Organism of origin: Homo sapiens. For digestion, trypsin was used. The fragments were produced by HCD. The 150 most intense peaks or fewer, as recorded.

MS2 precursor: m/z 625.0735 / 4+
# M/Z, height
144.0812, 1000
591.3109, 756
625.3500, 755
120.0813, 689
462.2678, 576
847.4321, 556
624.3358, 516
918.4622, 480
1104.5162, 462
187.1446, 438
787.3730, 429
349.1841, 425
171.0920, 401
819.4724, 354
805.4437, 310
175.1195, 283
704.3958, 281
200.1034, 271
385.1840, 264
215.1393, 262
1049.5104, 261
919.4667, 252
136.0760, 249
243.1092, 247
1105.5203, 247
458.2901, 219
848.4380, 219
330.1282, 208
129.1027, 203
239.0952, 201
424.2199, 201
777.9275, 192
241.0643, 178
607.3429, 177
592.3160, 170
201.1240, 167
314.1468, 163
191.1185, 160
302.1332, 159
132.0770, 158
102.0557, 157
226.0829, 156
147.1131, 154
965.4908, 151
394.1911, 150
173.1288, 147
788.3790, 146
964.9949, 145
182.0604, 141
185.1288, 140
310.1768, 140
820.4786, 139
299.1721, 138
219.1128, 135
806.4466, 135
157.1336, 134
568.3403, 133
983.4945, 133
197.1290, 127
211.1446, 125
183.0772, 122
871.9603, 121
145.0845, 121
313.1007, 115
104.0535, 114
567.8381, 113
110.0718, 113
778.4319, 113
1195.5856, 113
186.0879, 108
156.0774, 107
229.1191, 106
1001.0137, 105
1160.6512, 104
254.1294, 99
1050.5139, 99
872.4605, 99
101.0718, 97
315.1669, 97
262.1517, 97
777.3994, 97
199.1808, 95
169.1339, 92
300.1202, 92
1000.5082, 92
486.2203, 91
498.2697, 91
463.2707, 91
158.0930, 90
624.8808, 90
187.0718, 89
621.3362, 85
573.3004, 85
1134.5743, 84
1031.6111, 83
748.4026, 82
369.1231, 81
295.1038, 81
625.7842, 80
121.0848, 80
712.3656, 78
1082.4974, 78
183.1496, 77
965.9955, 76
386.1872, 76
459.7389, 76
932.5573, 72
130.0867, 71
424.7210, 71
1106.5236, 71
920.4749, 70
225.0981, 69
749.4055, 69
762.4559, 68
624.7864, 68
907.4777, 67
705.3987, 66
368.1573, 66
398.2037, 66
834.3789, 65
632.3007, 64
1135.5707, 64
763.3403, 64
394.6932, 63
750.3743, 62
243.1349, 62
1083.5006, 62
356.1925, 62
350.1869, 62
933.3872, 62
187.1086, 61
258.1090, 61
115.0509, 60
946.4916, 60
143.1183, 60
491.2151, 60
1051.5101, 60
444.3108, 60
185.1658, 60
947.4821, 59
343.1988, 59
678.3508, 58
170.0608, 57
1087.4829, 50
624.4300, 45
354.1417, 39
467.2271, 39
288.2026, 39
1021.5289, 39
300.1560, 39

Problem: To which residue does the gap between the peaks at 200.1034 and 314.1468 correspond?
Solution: The residue mass of asparagine (N) is 114.0429, which matches the gap of 114.0434.

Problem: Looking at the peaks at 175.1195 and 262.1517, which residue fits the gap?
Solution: The spacing comes out at 87.0322. That corresponds to serine (S), residue mass 87.0320.

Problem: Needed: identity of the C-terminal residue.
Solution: R (arginine).

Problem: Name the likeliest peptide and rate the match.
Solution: AQNAIAGEGMGISHELITLEISSR (prob. 0.99)

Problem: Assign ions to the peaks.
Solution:
101.0718: imm. Q
102.0557: imm. E
104.0535: imm. M
110.0718: imm. H
158.0930: y1-NH3+
175.1195: y1+
183.0772: b2-NH3+
200.1034: b2+
258.1090: int. AGE
262.1517: y2+
299.1721: int. NAI
314.1468: b3+
349.1841: y3+
350.1869: y3+ isotope
354.1417: int. SHE
368.1573: b4-NH3+
385.1840: b4+
386.1872: b4+ isotope
462.2678: y4+
463.2707: y4+ isotope
467.2271: int. ISHE
498.2697: b5+
573.3004: y5-H2O+
591.3109: y5+
592.3160: y5+ isotope
704.3958: y6+
705.3987: y6+ isotope
777.9275: y14++
778.4319: y14++ isotope
805.4437: y7+
806.4466: y7+ isotope
871.9603: y16++
872.4605: y16++ isotope
964.9949: y18++
965.4908: y18++ isotope
965.9955: y18++ 2nd isotope
1000.5082: y19++
1001.0137: y19++ isotope
1031.6111: y9+
1160.6512: y10+

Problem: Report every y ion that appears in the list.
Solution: y1, y2, y3, y4, y5, y6, y7, y9, y10, y14, y16, y18 and y19.

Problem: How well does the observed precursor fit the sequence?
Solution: Calc. m/z 625.0733, error +0.3 ppm.

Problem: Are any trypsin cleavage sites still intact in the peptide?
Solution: None.

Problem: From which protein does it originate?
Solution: Interferon-induced GTP-binding protein Mx1 (MX1, P20591), residues 146 to 169.